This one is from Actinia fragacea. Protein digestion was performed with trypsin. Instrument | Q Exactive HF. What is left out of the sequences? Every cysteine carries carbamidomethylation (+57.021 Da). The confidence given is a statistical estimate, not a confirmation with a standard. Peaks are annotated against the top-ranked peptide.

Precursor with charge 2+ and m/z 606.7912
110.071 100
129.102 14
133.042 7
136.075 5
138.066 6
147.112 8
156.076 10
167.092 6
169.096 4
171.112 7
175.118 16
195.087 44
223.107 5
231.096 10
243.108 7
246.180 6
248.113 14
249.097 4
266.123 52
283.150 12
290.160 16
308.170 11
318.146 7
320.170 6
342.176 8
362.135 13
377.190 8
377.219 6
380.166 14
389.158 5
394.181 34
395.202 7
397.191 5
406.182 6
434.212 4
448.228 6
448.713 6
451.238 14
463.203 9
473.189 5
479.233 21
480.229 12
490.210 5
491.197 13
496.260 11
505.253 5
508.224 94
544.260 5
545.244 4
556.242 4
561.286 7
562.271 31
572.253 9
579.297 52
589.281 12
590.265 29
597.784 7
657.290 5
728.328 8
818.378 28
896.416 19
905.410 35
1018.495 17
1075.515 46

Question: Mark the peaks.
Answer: immonium H (110.07); y(10) (1075.52); b(2) (195.09); y(8) (905.41); y(7) (818.38); y(9) (1018.50); b(3)-H2O (290.16); y(1) (175.12); b(3) (308.17); b(4)-H2O (377.19); immonium C(cam) (133.04); b(4) (395.20); int(GI) (171.11); prec-H2O 2+ (597.78); a(2) (167.09); y(4) (505.25)

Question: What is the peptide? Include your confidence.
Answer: HGISPSECAVR
Confidence: 0.99